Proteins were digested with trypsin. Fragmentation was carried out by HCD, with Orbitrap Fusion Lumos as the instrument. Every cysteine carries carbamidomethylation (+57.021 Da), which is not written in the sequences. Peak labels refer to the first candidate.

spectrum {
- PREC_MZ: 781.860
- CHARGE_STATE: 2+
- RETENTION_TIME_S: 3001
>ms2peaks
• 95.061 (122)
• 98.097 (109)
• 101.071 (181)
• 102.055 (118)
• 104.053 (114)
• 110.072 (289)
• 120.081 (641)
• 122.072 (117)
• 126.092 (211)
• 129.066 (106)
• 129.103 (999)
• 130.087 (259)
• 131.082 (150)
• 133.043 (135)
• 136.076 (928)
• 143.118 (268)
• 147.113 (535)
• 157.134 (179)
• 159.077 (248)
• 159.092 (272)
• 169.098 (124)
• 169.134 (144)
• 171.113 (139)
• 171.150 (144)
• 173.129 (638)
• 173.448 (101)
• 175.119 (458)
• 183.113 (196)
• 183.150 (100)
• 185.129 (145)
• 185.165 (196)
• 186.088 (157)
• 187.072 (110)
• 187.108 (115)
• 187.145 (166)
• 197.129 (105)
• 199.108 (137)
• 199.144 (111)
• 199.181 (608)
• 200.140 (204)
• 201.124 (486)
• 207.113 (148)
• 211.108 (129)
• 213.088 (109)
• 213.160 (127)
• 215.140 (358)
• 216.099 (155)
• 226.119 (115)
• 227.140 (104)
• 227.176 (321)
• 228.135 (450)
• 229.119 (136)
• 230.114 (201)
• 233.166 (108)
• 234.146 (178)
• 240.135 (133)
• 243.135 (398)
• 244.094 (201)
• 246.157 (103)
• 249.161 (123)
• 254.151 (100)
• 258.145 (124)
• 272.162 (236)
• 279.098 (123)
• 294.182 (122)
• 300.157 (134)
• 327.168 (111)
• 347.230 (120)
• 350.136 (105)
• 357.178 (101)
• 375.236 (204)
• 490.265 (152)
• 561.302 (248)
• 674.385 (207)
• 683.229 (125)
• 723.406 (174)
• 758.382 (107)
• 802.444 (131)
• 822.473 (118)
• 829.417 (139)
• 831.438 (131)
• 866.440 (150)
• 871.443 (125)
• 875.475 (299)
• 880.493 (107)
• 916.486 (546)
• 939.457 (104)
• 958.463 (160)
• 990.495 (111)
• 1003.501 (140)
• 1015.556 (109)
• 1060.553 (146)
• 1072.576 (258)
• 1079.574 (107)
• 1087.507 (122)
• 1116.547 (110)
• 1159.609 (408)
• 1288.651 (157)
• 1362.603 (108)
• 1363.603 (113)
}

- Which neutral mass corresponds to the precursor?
  The calculation (m/z − 1.00728) × 2 returns 1561.705 Da.

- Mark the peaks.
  {"y1": 175.119, "y2": 246.157, "y6": 758.382, "y7": 829.417, "y8": 958.463, "y9": 1087.507, "y12": 1362.603, "b2": 201.124, "b3": 258.145, "b2-H2O": 183.113, "b3-H2O": 240.135, "b4-H2O": 327.168, "a2": 173.129, "imm E": 102.055, "imm M": 104.053, "imm H": 110.072, "y12+i": 1363.603}

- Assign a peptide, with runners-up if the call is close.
  TVGSMEEAMMHIAR (99%)